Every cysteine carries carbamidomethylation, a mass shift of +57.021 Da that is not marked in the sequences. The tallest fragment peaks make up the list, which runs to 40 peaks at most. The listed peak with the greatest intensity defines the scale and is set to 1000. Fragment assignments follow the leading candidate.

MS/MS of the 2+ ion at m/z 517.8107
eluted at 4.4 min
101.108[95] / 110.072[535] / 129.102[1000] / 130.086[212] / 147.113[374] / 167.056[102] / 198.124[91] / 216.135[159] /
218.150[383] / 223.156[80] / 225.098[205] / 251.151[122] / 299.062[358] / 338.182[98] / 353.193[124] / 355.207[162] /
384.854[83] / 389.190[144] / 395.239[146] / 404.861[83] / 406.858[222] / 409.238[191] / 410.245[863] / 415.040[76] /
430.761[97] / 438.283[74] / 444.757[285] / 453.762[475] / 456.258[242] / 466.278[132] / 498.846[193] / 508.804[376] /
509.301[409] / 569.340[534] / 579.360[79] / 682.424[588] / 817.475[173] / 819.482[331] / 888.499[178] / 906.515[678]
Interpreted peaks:
y1	147.113
y2	218.150
y3	355.207
y4	456.258
y5	569.340
y6	682.424
y7	819.482
y7++	410.245
y8	906.515
y8++	453.762
b2	216.135
b3	353.193
b4	466.278
b5	579.360
b7	817.475
b7++	409.238
b8	888.499
b8++	444.757
y1-H2O	129.102
y1-NH3	130.086
y3-NH3	338.182
b2-H2O	198.124
a1	101.108
a4	438.283
p-H2O++	508.804
p-NH3++	509.301
int(HI-CO)	223.156
int(SH)	225.098
int(HI)	251.151
imm. H	110.072
Call: KSHILTHAK, confident, 99%
PTMs: none; Elemental formula: C46H79N15O12; Share of listed intensity explained: 86%; Cleavages seen: 8 of 8; Order taken from the database: none

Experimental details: The material is from Homo sapiens. The sample: strain: SUP-B15; material: cells; extract: HLA class I bound peptides (immunoprecipitation); method: Q Exactive. Fragmented by HCD.